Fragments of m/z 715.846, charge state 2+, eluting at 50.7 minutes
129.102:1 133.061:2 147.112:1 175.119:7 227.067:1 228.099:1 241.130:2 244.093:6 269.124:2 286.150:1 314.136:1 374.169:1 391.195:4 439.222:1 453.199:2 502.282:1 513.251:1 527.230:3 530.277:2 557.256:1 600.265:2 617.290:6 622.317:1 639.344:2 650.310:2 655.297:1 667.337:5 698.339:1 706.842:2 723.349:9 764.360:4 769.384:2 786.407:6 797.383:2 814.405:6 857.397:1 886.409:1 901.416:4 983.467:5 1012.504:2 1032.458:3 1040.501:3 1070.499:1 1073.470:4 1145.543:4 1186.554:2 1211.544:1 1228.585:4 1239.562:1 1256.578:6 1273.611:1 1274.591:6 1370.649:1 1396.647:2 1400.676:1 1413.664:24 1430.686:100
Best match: RELMHFPESER (confidence 99%)
Modified residues: none | Elemental formula: C61H95N19O19S | Calculated monoisotopic mass: 1429.6772 Da | Matched intensity: 69% | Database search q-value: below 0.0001 | Protein: Amine oxidase domain-containing protein (g.28406, A0A1B6GBZ3) | Residues: 222-232 | Precursor neutral mass: 1429.677 Da
Marked peaks: y(1)+ (175.119), y(3)+ (391.195), y(5)+ (617.290), y(6)+ (764.360), y(7)+ (901.416), y(8)+ (1032.458), y(9)+ (1145.543), y(10)+ (1274.591), b(2)+ (286.150), b(4)+ (530.277), b(5)+ (667.337), b(6)+ (814.405), b(8)+ (1040.501), b(10)+ (1256.578), y(3)-NH3+ (374.169), y(5)-NH3+ (600.265), b(2)-NH3+ (269.124), b(4)-NH3+ (513.251), b(5)-NH3+ (650.310), b(6)-NH3+ (797.383), a(4)+ (502.282), a(5)+ (639.344), a(6)+ (786.407), a(8)+ (1012.504), a(10)+ (1228.585), precursor-H2O++ (706.842), precursor+ (1430.686), int. PES (314.136)
Probably mixed in: DQISETTSEYEK, 2+, precursor 715.32. Ions: y(1)+ (147.112), b(2)+ (244.093), y(3)+ (439.222), y(5)+ (655.297), y(7)+ (857.397), y(9)+ (1073.470), y(10)+ (1186.554)

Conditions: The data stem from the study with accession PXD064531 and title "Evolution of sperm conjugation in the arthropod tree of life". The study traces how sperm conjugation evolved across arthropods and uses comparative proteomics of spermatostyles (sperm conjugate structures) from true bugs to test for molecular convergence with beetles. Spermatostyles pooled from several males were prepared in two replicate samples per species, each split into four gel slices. Sample conditions: organism: Cuerna striata; material: spermatostyles (pooled from several males); extract: SDS-PAGE gel slice, in-gel tryptic digest; fraction: gel slice 2. Digested with trypsin. Run on Orbitrap Fusion Lumos.